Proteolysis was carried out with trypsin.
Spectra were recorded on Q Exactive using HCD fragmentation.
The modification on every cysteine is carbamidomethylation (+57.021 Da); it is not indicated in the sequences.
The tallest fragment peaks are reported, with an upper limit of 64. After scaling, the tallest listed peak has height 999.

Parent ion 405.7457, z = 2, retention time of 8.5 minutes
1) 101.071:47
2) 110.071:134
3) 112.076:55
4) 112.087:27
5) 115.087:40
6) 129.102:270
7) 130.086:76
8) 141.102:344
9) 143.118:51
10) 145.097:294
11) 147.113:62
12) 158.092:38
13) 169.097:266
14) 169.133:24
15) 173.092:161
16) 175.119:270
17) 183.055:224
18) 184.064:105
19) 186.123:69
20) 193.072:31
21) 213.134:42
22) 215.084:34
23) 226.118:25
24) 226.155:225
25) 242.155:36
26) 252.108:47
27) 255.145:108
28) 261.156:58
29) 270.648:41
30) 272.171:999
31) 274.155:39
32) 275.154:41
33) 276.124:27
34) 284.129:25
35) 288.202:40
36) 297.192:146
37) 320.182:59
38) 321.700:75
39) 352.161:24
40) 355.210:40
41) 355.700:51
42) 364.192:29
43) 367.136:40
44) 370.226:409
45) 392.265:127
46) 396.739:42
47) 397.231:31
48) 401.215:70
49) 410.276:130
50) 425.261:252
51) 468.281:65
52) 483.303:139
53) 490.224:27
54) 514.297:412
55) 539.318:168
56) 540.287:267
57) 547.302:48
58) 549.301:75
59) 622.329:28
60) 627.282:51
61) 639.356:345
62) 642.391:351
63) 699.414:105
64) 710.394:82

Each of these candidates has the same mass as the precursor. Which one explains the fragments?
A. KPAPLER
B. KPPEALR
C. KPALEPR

It is C, KPALEPR.

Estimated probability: 95%
Assigned peaks:
- 112.087: immonium R-NH3
- 158.092: y1-NH3
- 175.119: y1
- 226.155: b2
- 255.145: y2-NH3
- 261.156: b5-H2O^2
- 272.171: y2
- 297.192: b3
- 392.265: b4-H2O
- 396.739: precursor-H2O^2
- 397.231: precursor-NH3^2
- 401.215: y3
- 410.276: b4
- 514.297: y4
- 539.318: b5